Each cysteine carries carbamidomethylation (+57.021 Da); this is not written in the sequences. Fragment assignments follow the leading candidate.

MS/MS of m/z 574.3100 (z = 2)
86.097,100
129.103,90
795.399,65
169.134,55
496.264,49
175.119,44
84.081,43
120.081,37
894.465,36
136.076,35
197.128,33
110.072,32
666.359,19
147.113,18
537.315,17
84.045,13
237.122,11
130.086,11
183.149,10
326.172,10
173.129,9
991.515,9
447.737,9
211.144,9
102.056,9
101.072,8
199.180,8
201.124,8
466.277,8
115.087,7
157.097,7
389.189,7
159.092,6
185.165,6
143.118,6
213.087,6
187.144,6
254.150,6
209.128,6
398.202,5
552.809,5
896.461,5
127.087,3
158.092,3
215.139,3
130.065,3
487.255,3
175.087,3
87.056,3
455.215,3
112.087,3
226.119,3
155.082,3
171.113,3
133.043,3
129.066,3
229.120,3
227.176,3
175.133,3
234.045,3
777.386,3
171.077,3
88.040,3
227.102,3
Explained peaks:
175.119: y(1)
466.277: y(3)
537.315: y(4)
666.359: y(5)
795.399: y(6)
398.202: y(6)^2
894.465: y(7)
447.737: y(7)^2
991.515: y(8)
496.264: y(8)^2
157.097: b(1)
254.150: b(2)
487.255: b(8)^2
158.092: y(1)-NH3
777.386: y(6)-H2O
129.103: a(1)
169.134: int. PV-CO
197.128: int. PV
201.124: int. VE-CO
229.120: int. VE
326.172: int. PVE
455.215: int. PVEE
84.045: imm E-H2O
84.081: imm K-NH3
86.097: imm L/I
102.056: imm E
112.087: imm R-NH3
136.076: imm Y
Peptide call: [Carbamyl]-LPVEEAYKR (confident)
Mods: carbamylation on the N-terminus; Chemical formula: C51H82N14O16; Calculated monoisotopic mass: 1146.6033 Da; Mass error: +1.8 ppm; Source protein: Desmoplakin (DSP, P15924); Measured neutral mass: 1146.605 Da; Order not fixed by the main ion series: Y7-K8

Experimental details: Biological source: Homo sapiens. Sample details: material: lung tissue; clinical group: lung squamous cell carcinoma tumor; method: label-free LC-MS/MS, Q Exactive, basic reversed-phase fractionation; fraction: bRPLC fraction 07. Enzymatic digestion was performed using trypsin. Fragmentation mode: HCD.